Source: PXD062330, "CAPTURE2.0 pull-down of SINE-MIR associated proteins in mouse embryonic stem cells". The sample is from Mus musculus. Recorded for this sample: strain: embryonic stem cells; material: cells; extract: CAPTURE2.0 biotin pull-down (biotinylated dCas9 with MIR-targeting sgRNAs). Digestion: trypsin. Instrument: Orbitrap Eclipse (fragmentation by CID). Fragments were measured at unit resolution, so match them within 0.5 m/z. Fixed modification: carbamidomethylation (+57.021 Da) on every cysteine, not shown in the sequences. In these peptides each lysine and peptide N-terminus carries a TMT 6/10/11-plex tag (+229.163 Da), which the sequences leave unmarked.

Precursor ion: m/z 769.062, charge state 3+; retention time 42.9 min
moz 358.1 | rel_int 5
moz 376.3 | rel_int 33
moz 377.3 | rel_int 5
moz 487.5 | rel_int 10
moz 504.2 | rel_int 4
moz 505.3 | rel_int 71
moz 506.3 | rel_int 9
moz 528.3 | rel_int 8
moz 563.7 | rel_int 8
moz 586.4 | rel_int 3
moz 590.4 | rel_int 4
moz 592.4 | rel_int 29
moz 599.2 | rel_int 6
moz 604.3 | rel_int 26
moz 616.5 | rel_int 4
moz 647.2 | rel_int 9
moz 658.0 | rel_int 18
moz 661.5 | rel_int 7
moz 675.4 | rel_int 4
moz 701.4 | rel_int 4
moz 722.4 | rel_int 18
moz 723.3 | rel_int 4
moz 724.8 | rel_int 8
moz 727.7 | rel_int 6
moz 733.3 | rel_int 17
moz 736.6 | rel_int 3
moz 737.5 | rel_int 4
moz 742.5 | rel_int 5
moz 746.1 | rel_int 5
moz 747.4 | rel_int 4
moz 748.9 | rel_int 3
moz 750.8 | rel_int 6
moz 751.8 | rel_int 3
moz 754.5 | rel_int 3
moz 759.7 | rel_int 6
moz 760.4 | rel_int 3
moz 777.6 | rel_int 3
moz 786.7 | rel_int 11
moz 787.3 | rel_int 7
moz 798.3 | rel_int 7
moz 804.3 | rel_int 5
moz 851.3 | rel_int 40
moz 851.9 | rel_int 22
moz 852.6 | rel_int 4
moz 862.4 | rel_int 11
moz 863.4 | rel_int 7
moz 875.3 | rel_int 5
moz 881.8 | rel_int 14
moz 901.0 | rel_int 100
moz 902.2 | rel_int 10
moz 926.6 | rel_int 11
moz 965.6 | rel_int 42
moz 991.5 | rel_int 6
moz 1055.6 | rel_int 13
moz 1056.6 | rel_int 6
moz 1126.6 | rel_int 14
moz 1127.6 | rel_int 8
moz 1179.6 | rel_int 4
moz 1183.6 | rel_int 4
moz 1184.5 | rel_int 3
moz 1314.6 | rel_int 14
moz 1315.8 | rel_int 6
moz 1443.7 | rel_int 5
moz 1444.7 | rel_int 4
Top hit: QLQQAQEAGMEEEVEK
Reliability: secure
Not ruled out: -
Modifications: only the fixed ones | Formula: C91[13C]8H163N23[15N]2O35S | Explained intensity: 75% | Bond coverage: 12 of 15 | From protein: Flap endonuclease 1 (Fen1, P39749) | Location: 108-123 | Species: Mus musculus | Measured neutral mass: 2304.164 Da
Matched peaks: 358.1 -> b1; 376.3 -> y1; 377.3 -> y1 iso1; 505.3 -> y2; 506.3 -> y2 iso1; 563.7 -> b8^2+; 586.4 -> y3-18; 590.4 -> y8^2+; 592.4 -> b9^2+; 604.3 -> y3; 658.0 -> b10^2+; 722.4 -> b11^2+; 733.3 -> y4; 754.5 -> y11^2+; 786.7 -> b12^2+; 851.3 -> b13^2+; 862.4 -> y5; 863.4 -> y5 iso1; 901.0 -> b14^2+; 926.6 -> b6; 965.6 -> b15^2+; 991.5 -> y6; 1055.6 -> b7; 1056.6 -> b7 iso1; 1126.6 -> b8; 1127.6 -> b8 iso1; 1179.6 -> y8; 1183.6 -> b9; 1184.5 -> b9 iso1; 1314.6 -> b10; 1315.8 -> b10 iso1; 1443.7 -> b11; 1444.7 -> b11 iso1